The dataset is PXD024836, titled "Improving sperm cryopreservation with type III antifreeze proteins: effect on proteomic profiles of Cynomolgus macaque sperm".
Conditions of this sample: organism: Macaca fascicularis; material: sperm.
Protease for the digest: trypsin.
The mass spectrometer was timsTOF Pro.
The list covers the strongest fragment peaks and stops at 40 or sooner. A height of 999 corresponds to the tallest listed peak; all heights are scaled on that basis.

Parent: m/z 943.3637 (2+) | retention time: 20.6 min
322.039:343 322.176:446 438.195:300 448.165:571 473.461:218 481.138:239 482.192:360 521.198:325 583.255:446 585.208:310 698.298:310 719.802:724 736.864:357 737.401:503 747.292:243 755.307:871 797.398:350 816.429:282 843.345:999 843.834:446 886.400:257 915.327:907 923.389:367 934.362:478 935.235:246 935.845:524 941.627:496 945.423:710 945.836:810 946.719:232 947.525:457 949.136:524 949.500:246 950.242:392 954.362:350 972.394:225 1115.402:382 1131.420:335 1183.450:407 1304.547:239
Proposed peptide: AEC[+57.0215]SHGLC[+57.0215]C[+57.0215]LDC[+57.0215]TFR
Confidence: 99%
PTMs: carbamidomethylation on C3, carbamidomethylation on C8, carbamidomethylation on C9 and carbamidomethylation on C12 | Molecular formula: C74H116N24O26S4 | Monoisotopic mass: 1884.7375 Da | Intensity explained: 33% | Bonds covered: 7 of 14 | Observed mass: 1884.713 Da | Specificity: one end was not made by the enzyme | Residues whose order the peaks leave open: A1-E2, C3-S4, G6-L7, C9-L10, C12-R15
Fragment annotation: 843.345 y13(2+), 915.327 b8, 755.307 b7, 719.802 y11(2+), 934.362 prec-H2O(2+), 583.255 y4, 954.362 y7-NH3, 1131.420 y8, 585.208 b5, 698.298 y5